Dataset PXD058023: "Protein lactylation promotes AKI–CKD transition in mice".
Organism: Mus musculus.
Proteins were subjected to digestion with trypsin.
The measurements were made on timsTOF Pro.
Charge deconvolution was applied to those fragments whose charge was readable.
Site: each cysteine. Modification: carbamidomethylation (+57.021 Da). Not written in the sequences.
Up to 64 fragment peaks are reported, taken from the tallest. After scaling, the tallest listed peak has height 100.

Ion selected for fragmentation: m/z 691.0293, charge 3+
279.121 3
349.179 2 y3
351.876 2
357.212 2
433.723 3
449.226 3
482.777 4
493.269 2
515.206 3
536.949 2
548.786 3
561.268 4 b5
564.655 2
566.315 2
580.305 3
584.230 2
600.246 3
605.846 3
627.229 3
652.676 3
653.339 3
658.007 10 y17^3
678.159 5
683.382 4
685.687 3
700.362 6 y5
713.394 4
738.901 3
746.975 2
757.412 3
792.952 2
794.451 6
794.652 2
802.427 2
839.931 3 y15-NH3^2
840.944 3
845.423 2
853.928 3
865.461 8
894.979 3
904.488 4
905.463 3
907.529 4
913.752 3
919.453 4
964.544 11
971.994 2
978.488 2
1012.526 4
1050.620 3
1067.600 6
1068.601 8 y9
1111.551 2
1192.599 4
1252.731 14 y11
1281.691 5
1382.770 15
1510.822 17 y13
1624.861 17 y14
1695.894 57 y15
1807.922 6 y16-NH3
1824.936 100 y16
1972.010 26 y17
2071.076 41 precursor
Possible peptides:
1. VFEANEEALGVVLHK(+86.04)DSK, 0.60
2. VFEANEEALGVVLHKDSK(+86.04), 0.30
Too few site-determining ions to place the modification firmly.
Protein's organism: Mus musculus; Precursor neutral mass: 2070.066 Da